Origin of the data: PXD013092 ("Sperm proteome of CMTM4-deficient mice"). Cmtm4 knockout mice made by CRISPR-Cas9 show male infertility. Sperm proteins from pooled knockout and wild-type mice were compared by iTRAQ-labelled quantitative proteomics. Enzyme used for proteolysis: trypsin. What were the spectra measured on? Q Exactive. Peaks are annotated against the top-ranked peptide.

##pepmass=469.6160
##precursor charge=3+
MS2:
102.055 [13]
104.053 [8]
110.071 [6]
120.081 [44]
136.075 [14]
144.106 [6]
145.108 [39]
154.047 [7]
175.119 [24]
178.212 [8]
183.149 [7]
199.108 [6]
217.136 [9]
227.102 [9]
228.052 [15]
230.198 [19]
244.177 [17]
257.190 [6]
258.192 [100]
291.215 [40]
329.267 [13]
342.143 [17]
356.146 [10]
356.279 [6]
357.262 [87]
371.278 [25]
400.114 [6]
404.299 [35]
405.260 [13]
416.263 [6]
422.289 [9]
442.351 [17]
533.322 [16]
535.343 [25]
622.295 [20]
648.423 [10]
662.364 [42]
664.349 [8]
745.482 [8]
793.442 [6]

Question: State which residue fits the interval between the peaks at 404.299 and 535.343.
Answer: Taking the difference yields 131.044, in agreement with methionine (M), residue mass 131.040.

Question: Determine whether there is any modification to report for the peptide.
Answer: Yes, the peptide carries an iTRAQ 4-plex tag on the N-terminus and an iTRAQ 4-plex tag on K9.

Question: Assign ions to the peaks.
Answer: 102.055 [E immonium]; 104.053 [M immonium]; 120.081 [F immonium]; 145.108 [intact tag]; 199.108 [internal EP-CO]; 227.102 [internal EP]; 230.198 [a1]; 258.192 [b1]; 291.215 [y1]; 404.299 [y2]; 405.260 [b2]; 533.322 [b3]; 535.343 [y3]; 648.423 [y4]; 662.364 [b4]; 745.482 [y5]

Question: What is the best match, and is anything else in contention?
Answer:
- [iTRAQ4plex]-LFQEPLMLK[iTRAQ4plex] | 99%

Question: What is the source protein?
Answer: Procathepsin L (Ctsl, P06797), residues 105 to 113.